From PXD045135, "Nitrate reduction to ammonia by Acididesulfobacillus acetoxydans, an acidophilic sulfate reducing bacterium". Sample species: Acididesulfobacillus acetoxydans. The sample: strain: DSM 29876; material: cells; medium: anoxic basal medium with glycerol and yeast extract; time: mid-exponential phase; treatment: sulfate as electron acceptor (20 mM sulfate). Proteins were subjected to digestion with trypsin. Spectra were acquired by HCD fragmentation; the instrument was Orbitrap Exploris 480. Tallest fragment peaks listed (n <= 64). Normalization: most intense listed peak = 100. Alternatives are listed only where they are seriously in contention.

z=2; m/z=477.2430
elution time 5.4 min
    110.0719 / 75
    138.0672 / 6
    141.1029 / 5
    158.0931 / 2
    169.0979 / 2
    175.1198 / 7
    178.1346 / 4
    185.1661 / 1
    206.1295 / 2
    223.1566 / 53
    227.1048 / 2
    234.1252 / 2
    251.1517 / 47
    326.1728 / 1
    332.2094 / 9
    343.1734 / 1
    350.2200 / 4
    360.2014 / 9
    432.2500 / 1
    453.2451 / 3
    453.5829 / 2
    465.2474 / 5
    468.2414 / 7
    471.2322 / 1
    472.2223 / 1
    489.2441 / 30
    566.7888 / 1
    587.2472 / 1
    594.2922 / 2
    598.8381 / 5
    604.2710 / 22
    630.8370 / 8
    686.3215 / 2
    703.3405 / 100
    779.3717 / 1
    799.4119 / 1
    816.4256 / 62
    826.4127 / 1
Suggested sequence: HLVDEGQR
Match probability: 0.90
Mods: none; Chemical formula: C39H64N14O14; Theoretical neutral mass: 952.4726 Da; Mass error: -1.3 ppm; Share of listed intensity explained: 90%; Bonds covered: 6 of 7; Protein match: Ribonuclease TTHA0252 (DEACI_2522, A0A8S0WGF7); Residues: 534-541; Taxon: Acididesulfobacillus acetoxydans; Order not shown by the fragments: G6-Q7
Ions assigned:
175.1198,y1
360.2014,y3
489.2441,y4
604.2710,y5
703.3405,y6
816.4256,y7
251.1517,b2
350.2200,b3
465.2474,b4
594.2922,b5
779.3717,b7
158.0931,y1-NH3
343.1734,y3-NH3
471.2322,y4-H2O
472.2223,y4-NH3
587.2472,y5-NH3
332.2094,b3-H2O
223.1566,a2
468.2414,p-H2O^2
110.0719,imm H